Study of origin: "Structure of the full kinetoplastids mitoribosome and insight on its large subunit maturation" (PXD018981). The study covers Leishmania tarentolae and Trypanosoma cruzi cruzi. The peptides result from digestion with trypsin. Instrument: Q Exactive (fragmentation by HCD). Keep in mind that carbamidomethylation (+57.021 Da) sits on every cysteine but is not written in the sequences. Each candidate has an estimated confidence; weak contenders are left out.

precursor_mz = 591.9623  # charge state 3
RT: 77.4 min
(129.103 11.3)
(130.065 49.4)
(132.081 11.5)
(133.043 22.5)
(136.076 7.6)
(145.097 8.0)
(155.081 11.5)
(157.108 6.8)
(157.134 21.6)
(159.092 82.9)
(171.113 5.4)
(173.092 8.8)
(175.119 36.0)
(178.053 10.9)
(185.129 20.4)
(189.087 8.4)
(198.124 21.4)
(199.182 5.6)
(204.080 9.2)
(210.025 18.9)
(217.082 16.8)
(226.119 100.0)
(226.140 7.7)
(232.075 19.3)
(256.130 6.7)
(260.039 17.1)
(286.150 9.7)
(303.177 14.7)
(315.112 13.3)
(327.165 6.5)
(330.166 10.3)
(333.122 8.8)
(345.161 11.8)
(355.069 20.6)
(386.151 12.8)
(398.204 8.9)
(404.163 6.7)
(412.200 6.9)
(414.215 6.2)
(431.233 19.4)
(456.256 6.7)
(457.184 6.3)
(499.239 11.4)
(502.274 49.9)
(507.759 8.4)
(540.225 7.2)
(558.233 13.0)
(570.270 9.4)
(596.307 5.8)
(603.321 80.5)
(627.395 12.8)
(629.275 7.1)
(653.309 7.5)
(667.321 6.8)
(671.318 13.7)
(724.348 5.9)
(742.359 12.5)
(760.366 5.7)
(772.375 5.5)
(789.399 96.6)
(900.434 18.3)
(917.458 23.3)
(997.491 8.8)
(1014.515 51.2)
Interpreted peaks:
175.119 y1
303.177 y2
431.233 y3
502.274 y4
603.321 y5
789.399 y6
917.458 y7
1014.515 y8
507.759 y8^2
185.129 b2
345.161 b3
760.366 b8
157.108 y1-H2O
286.150 y2-NH3
414.215 y3-NH3
772.375 y6-NH3
900.434 y7-NH3
997.491 y8-NH3
499.239 b5-H2O
570.270 b6-H2O
671.318 b7-H2O
742.359 b8-H2O
157.134 a2
145.097 int(AT-CO)
155.081 int(AT-H2O)
173.092 int(AT)
198.124 int(PQ-CO)
204.080 int(AC-CO)
226.119 int(PQ)
232.075 int(AC)
315.112 int(CAT-H2O)
333.122 int(CAT)
398.204 int(TAPQ)
404.163 int(ACAT)
412.200 int(PQW)
133.043 imm(C(cam))
159.092 imm(W)
Proposed sequence: IACATATAPQWTAQQR [very strong]
Formula: C75H120N24O24S
Theoretical neutral mass: 1772.8628 Da
Species: Leishmania tarentolae
Stretches of unproven order: I1-A2, A4-A8